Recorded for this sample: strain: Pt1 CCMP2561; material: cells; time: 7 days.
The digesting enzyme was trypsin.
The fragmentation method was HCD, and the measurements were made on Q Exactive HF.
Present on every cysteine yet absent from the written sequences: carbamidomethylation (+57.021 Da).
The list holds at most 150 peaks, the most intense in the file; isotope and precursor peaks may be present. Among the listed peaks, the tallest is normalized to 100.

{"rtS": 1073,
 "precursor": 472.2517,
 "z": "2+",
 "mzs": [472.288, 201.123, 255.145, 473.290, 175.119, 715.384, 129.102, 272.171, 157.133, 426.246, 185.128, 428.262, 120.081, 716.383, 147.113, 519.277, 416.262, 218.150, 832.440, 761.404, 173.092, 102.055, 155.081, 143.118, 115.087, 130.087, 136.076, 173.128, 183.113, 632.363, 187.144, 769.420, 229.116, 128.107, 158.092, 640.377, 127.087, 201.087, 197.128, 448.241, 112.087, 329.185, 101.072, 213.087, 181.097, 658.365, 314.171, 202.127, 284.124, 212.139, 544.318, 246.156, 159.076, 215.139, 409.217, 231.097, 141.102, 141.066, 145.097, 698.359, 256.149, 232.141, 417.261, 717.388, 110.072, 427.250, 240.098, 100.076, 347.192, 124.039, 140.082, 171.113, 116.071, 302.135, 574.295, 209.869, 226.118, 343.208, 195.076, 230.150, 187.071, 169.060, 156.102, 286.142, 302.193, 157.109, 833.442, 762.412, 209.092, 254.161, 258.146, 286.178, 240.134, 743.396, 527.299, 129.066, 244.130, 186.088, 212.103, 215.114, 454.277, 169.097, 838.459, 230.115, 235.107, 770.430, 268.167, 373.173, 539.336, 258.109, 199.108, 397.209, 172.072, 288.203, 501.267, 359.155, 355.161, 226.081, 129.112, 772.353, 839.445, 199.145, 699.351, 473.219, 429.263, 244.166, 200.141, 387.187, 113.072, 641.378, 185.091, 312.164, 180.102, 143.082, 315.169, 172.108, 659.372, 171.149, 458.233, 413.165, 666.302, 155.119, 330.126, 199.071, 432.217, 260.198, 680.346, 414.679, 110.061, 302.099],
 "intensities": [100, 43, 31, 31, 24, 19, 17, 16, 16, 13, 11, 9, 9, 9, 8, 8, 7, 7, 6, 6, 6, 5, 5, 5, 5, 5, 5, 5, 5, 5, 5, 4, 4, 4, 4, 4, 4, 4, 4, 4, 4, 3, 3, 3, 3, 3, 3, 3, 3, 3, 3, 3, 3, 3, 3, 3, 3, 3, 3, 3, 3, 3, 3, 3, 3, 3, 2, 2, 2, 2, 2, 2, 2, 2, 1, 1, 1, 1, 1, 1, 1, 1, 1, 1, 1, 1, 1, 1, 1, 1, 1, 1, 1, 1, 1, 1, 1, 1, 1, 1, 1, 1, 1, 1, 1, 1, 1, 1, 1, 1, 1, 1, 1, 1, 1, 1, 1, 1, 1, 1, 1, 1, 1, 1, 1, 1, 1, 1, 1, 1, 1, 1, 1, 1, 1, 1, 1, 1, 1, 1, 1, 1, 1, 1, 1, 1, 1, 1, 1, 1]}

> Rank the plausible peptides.
1. DLGNQGLAR (confidence 99%)

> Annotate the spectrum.
a(2)+ at 201.123; y(1)+ at 175.119; y(7)+ at 715.384; y(7)+ isotope at 716.383; y(4)+ at 416.262; b(2)+ at 229.116; y(1)-NH3+ at 158.092; immonium R-NH3 at 112.087; immonium Q at 101.072; y(6)+ at 658.365; a(2)+ isotope at 202.127; y(5)+ at 544.318; y(2)+ at 246.156; y(4)+ isotope at 417.261; y(7)+ 2nd isotope at 717.388; b(3)+ at 286.142; y(1)-H2O+ at 157.109; a(3)+ at 258.146; y(5)-NH3+ at 527.299; immonium R at 129.112; y(6)+ isotope at 659.372

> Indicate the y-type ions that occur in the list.
y1, y2, y4, y5, y6 and y7.

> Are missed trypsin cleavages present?
It has none.

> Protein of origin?
phosphoglycerate dehydrogenase (PHATRDRAFT_45592, B7FY72), residues 147 to 155.